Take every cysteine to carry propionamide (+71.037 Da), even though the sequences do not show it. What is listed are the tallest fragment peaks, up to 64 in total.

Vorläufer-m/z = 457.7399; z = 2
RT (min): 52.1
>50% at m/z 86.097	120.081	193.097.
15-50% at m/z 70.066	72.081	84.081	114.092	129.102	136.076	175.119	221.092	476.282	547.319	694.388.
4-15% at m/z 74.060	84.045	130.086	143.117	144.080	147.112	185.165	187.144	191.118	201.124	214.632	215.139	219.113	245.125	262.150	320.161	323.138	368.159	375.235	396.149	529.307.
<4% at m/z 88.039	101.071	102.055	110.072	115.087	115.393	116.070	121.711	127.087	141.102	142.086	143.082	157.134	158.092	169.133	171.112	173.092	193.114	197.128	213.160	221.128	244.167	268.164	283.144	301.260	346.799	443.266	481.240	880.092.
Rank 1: GYFATISR
Posterior probability: 99%
Precursor error: -0.6 ppm; Protein: Mitochondrial carrier protein (PANT1444_LOCUS5115, A0A7S0E9M4); Location: 175-182; Order taken from the database: G1-Y2
Fragment assignments:
74.060 → Imm-T
86.097 → Imm-L/I
120.081 → Imm-F
136.076 → Imm-Y
158.092 → y1-NH3
173.092 → int. AT
175.119 → y1
187.144 → int. TI-CO
191.118 → int. FA-CO
193.097 → a2
197.128 → int. TI-H2O
201.124 → int. IS
215.139 → int. TI
219.113 → int. FA
221.092 → b2
245.125 → y2-NH3
262.150 → y2
320.161 → int. FAT
368.159 → b3
375.235 → y3
476.282 → y4
529.307 → y5-H2O
547.319 → y5
694.388 → y6

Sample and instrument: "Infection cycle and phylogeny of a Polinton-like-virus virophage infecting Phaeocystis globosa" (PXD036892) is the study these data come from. Recorded for this sample: method: Q Exactive HF. Digestion: trypsin. MS2 fragmentation method: HCD.